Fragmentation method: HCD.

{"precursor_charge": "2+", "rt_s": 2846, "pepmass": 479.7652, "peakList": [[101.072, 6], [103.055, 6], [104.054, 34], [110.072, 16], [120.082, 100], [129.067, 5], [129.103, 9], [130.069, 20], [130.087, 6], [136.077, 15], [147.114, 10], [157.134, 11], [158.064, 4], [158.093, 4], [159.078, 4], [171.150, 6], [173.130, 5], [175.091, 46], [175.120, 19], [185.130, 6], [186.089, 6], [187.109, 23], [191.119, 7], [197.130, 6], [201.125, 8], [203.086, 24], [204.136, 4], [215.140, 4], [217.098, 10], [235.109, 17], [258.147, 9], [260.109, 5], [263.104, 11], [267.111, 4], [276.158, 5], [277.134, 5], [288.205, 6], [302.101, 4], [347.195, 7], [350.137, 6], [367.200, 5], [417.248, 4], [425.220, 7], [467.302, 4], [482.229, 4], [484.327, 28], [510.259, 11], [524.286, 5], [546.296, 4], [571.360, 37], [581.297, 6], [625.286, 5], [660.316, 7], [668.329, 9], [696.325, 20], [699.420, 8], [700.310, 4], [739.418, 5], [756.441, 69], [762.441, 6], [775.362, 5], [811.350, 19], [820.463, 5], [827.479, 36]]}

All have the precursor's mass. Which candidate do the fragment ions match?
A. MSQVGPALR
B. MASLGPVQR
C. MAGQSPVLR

Answer: C
The b and y ion matches total 3 for A, 4 for B and 9 for C.

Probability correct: 99%
Peak assignments:
* 175.120 = y1
* 288.205 = y2
* 484.327 = y4
* 571.360 = y5
* 699.420 = y6
* 756.441 = y7
* 827.479 = y8
* 203.086 = b2
* 260.109 = b3
* 158.093 = y1-NH3
* 467.302 = y4-NH3
* 739.418 = y7-NH3
* 175.091 = a2
* 101.072 = imm Q
* 104.054 = imm M